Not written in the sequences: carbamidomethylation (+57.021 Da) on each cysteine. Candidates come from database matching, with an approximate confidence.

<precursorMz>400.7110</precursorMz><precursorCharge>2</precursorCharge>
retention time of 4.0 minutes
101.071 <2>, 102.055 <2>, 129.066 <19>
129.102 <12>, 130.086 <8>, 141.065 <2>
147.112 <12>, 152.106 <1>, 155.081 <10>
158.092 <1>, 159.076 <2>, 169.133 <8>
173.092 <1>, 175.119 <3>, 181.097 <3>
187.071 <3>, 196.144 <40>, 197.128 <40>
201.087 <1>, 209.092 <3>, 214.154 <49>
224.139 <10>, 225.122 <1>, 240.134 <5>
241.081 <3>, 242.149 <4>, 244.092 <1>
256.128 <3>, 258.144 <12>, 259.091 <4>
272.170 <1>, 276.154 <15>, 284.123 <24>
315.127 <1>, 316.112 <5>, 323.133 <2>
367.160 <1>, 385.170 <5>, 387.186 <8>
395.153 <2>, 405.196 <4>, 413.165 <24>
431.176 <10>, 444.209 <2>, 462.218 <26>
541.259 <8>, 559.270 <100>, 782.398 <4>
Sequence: QIPGEEK [confident, 99%]
PTMs: none | Theoretical neutral mass: 799.4076 Da | Precursor error: -0.2 ppm | Cleavages seen: 5 of 6 | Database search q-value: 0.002 | Neutral mass: 799.407 Da | Order taken from the database: Q1-I2
Fragment annotation: 559.270 y5, 214.154 a2, 462.218 y4, 413.165 internal PGEE, 284.123 internal PGE, 276.154 y2, 258.144 y2-H2O, 147.112 y1, 129.102 y1-H2O, 224.139 b2-H2O, 155.081 internal PG, 541.259 y5-H2O, 387.186 y3-H2O, 130.086 y1-NH3, 316.112 internal GEE, 405.196 y3, 242.149 b2, 259.091 internal EE, 187.071 internal GE, 241.081 internal EE-H2O, 102.055 imm(E), 101.071 a1, 159.076 internal GE-CO, 444.209 y4-H2O, 225.122 b2-NH3

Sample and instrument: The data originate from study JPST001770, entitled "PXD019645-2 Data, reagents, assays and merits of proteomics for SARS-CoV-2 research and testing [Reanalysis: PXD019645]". Digestion of the proteins employed trypsin. Spectra from Orbitrap Fusion Lumos.